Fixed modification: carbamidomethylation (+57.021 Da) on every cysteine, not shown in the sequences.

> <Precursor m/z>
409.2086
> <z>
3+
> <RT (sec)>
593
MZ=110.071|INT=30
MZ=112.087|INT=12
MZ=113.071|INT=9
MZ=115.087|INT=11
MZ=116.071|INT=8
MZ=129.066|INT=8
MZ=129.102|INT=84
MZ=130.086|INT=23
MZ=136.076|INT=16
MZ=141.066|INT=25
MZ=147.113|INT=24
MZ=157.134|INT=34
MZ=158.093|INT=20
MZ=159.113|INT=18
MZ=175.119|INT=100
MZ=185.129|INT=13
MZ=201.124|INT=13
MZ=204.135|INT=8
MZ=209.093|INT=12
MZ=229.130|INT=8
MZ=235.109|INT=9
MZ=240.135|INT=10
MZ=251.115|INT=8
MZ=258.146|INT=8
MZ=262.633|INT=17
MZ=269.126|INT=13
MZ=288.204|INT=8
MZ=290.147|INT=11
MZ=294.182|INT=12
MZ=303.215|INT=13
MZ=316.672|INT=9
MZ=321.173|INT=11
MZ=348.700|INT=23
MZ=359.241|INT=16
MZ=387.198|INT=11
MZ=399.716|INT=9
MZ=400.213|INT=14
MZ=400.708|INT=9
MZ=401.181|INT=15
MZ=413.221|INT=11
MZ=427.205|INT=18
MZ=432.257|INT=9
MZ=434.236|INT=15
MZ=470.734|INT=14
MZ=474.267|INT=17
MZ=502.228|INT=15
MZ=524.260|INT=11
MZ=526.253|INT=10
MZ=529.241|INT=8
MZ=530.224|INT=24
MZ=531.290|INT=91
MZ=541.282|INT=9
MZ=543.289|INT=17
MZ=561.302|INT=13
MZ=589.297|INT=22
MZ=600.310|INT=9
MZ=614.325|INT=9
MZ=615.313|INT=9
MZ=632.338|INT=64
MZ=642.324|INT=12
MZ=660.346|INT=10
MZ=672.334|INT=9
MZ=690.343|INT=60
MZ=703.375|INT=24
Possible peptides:
1. ERDEIRHDR	0.90
Molecular formula: C48H80N20O18
Backbone bonds with an ion: 6 of 8
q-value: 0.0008
Residues whose order the peaks leave open: E1-R2, I5-R6
Fragment ions: 175.119 -> y1+ | 290.147 -> y2+ | 427.205 -> y3+ | 348.700 -> y5++ | 413.221 -> y6++ | 470.734 -> y7++ | 401.181 -> b3+ | 530.224 -> b4+ | 400.213 -> b6++ | 526.253 -> b8++ | 158.093 -> y1-NH3+ | 269.126 -> b2-NH3+ | 502.228 -> a4+ | 110.071 -> immonium H | 112.087 -> immonium R-NH3

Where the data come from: The sample is from Homo sapiens. Sample conditions: strain: HEK293T; material: cells; genotype: overexpression of Flag-tagged Amuc_2172; treatment: bait: Flag-Amuc_2172; extract: anti-Flag immunoprecipitation. Cleavage enzyme: trypsin. Spectra were acquired by HCD fragmentation; the instrument was Orbitrap Fusion Lumos.